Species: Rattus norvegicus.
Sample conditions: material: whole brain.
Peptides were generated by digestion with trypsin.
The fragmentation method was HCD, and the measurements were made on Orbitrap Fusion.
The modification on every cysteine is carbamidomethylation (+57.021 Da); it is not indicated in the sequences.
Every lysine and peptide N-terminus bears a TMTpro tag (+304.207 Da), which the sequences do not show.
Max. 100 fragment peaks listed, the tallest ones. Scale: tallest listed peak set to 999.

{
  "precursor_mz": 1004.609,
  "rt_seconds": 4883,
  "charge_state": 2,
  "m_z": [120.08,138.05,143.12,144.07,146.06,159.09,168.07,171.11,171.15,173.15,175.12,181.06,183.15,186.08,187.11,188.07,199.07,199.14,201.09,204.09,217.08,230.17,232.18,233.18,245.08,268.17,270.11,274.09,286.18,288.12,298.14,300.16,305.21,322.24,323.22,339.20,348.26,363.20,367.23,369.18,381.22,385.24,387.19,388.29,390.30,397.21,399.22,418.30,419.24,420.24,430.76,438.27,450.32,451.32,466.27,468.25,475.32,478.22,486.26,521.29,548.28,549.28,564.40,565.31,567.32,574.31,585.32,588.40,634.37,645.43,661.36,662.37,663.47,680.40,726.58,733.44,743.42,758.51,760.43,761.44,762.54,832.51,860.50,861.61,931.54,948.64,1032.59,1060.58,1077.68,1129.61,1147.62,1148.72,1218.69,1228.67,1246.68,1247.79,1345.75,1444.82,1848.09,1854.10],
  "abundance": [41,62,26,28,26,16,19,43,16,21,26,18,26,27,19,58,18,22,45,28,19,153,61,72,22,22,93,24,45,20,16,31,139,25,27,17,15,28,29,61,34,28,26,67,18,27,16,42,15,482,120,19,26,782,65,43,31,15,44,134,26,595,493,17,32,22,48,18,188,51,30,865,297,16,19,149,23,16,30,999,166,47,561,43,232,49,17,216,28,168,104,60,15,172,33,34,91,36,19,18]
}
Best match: DELVVAESVVVIK - 0.65 or DEIVVAESVVVIK - 0.30
The sequence fits with Ile and with Leu.
Fragment assignments under the best match: y1 +K 451.32; y2 +I 564.40; y3 +V 663.47; y4 +V 762.54; y5 +V 861.61; y6 +S 948.64; y7 +E 1077.68; y8 +A 1148.72; y9 +V 1247.79; b1 +D 420.24; b2 +E 549.28; b3 +L 662.37; b4 +V 761.44; b5 +V 860.50; b6 +A 931.54; b7 +E 1060.58; b8 +S 1147.62; b9 +V 1246.68; b10 +V 1345.75; b11 +V 1444.82; b4-H2O 743.42; b8-H2O 1129.61; b9-H2O 1228.67; a2 521.29; a3 634.37; a4 733.44; a5 832.51; a7 1032.59; a9 1218.69; int VA-CO 143.12; int VA 171.11; int VV-CO 171.15; int SV 187.11; int ES-H2O 199.07; int VV 199.14; int AE 201.09; int ES 217.08; int SVV-H2O 268.17; int AES-H2O 270.11; int SVV 286.18; int AES 288.12; int VAE 300.16; int SVVV 385.24; int VAES 387.19; int VVAE 399.22; cleaved tag 305.21